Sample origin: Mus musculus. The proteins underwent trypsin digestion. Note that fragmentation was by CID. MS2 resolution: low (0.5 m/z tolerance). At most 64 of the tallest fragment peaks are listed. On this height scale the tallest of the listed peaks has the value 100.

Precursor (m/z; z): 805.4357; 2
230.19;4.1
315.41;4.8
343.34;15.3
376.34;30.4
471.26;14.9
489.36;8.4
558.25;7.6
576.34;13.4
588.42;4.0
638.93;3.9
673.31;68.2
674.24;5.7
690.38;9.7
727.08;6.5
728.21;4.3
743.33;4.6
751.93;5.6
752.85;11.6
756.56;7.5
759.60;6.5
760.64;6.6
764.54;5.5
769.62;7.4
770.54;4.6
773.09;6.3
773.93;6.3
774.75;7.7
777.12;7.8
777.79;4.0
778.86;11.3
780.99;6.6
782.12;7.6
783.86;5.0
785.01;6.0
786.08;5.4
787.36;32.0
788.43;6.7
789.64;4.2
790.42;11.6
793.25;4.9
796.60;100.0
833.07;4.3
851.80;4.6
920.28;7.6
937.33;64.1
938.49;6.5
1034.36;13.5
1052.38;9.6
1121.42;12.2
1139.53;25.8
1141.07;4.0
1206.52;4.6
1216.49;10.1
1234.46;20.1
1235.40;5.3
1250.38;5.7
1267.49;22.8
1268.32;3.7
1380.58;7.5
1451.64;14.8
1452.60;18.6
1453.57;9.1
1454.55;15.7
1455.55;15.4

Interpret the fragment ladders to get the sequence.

Taking the precursor at m/z 805.4357 with its charge of 2+, we get a neutral mass of 1608.857 Da.

y ladder, read from the C-terminal end, beginning with water plus a proton (19.018):
y1 376.34: +357.32 = K(+229.16)
y2 489.36: +113.02 = L/I
y3 576.34: +86.98 = S
y4 690.38: +114.04 = N
y6 937.33: +246.95 = a gap that fits C(+57.02) + S (order open)
y7 1052.38: +115.05 = D
y8 1139.53: +87.15 = S
y9 1267.49: +127.96 = Q
From the last y ion to the intact peptide (MH+): 342.37 = L/I with the terminal +229.16

b series, read from the N-terminus, starting from a proton (1.007):
b1 343.34: +342.33 = L/I with the terminal +229.16
b2 471.26: +127.92 = Q
b4 673.31: +202.05 = a gap that fits A + M, or D + S, or T + T (order open)
b? 1034.36: +361.05 = unidentified residues
b? 1121.42: +87.06 = S
b? 1234.46: +113.04 = L/I
From the final b ion to the full peptide (MH+, water subtracted): 357.39 = K(+229.16)

Putting the steps together: (tmt)-LQSD[246.95]NSLK(tmt). This is not a full sequence. Leu and Ile weigh the same, so both are written L.

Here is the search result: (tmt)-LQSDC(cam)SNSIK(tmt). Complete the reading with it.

246.95 = C(cam)S (calculated 247.063)
Whole peptide: calculated 1608.855 Da, measured 1608.857.

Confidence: 0.99
Explained peaks: 376.34 [y1] | 489.36 [y2] | 576.34 [y3] | 690.38 [y4] | 937.33 [y6] | 1052.38 [y7] | 1139.53 [y8] | 1267.49 [y9] | 343.34 [b1] | 471.26 [b2] | 673.31 [b4] | 1034.36 [b7] | 1121.42 [b8] | 1234.46 [b9] | 1216.49 [b9-H2O] | 1206.52 [a9] | 796.60 [precursor-H2O^2] | 674.24 [b4 13C] | 938.49 [y6 13C] | 1235.40 [b9 13C] | 1268.32 [y9 13C]